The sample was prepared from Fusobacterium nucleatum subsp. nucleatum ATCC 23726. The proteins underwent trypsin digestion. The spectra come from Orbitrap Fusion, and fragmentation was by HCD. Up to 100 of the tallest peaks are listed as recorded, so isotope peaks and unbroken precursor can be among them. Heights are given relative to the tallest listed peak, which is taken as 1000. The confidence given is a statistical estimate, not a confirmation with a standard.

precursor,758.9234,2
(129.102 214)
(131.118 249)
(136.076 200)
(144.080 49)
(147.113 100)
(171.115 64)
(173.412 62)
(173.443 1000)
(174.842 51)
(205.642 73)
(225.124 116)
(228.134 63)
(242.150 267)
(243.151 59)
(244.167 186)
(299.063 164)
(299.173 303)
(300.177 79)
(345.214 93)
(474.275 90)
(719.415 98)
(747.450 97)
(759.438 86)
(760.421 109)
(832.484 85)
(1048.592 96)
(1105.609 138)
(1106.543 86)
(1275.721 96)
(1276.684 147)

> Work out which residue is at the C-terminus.
The residue is lysine (K).

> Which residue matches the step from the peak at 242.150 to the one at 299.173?
The interval measures 57.023 and matches glycine (G), residue mass 57.021.

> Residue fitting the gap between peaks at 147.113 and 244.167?
Subtraction gives 97.054, which matches the residue mass of proline (P) (97.053).

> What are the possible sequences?
LQGLGSEINIFTPK 99%

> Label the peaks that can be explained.
y1-H2O 129.102; y1 147.113; b2-NH3 225.124; GLG internal 228.134; b2 242.150; b2 isotope 243.151; y2 244.167; b3 299.173; b3 isotope 300.177; y3 345.214; y4-H2O 474.275; y6 719.415; y7 832.484; y10 1105.609; y12 1275.721